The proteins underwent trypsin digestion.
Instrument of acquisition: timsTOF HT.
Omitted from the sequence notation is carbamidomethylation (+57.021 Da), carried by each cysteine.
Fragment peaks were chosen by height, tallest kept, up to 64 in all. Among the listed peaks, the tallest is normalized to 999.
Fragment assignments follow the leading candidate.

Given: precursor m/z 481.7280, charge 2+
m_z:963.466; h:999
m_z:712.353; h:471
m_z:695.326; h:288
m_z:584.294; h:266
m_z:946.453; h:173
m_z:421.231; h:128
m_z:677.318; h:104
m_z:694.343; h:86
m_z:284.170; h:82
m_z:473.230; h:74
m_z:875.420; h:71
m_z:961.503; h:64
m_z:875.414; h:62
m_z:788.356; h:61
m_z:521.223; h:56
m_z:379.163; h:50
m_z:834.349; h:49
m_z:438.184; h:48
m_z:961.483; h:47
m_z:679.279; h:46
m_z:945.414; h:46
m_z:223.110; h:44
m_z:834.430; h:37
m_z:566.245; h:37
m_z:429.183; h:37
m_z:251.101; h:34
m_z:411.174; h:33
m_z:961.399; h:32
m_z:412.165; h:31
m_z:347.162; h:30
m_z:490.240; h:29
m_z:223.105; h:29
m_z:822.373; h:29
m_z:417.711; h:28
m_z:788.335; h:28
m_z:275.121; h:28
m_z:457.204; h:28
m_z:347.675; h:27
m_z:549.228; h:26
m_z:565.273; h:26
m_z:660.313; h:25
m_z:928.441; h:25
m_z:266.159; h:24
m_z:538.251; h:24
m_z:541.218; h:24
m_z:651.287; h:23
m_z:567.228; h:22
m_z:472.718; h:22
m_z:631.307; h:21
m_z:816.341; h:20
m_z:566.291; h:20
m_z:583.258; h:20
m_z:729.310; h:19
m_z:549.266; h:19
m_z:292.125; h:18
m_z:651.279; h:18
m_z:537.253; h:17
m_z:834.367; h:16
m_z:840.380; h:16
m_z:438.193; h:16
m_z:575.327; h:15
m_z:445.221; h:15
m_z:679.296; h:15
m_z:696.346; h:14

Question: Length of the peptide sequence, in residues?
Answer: 7 residues.

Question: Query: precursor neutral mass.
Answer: In daltons, 961.441, from (m/z − 1.00728) × 2.

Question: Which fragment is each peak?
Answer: 223.110 is a2 | 251.101 is b2 | 266.159 is y2-H2O | 284.170 is y2 | 379.163 is b3 | 421.231 is y3 | 438.184 is int. YHH | 472.718 is prec-H2O++ | 566.245 is int. QYHH | 584.294 is y4 | 651.287 is a5 | 679.279 is b5 | 695.326 is y5-NH3 | 712.353 is y5 | 816.341 is b6 | 875.414 is y6

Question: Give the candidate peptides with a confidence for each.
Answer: SYQYHHK
Match confidence: confident

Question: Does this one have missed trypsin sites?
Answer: Count: 0.

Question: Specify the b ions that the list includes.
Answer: b2, b3, b5 and b6.

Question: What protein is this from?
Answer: Cupin domain-containing protein (D1632_17880, A0A3M7L9N0), residues 35 to 41 (not unique: other genes encoding it, 1).

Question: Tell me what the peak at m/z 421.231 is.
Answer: m/z 421.231 corresponds to y3, i.e. the last 3 residues (HHK), charge 1+.